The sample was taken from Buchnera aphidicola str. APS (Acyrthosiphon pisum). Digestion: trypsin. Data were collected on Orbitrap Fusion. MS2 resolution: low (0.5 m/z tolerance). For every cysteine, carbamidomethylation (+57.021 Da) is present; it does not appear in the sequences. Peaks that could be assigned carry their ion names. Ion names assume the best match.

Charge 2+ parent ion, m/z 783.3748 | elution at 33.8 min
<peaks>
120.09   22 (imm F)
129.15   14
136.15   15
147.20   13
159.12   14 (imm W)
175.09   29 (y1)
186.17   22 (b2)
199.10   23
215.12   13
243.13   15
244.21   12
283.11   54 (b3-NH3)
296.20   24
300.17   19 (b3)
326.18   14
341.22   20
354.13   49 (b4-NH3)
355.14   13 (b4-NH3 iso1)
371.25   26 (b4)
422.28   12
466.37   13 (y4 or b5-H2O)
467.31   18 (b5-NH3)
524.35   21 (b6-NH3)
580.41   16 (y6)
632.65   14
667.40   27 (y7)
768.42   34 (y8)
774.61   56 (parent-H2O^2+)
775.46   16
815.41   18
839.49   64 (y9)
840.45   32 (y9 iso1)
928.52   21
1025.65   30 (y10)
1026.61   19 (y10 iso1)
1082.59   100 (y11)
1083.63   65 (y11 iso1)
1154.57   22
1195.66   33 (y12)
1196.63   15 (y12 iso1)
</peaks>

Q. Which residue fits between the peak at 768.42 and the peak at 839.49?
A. The interval measures 71.07 and matches alanine (A), residue mass 71.04.

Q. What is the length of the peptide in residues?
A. 16 residues in total.

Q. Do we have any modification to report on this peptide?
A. The answer is no.

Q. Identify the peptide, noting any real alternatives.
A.
  QGNALGWATSGGSGFR (99%)

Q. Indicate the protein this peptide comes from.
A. Small ribosomal subunit protein uS11 (rpsK, P57568), residues 40 to 55.

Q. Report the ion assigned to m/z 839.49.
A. You are looking at y9 at m/z 839.49, which corresponds to the last 9 residues (ATSGGSGFR), charge 1+.

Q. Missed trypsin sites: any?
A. Zero missed sites.

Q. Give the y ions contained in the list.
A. y1, y6, y7, y8, y9, y10, y11 and y12.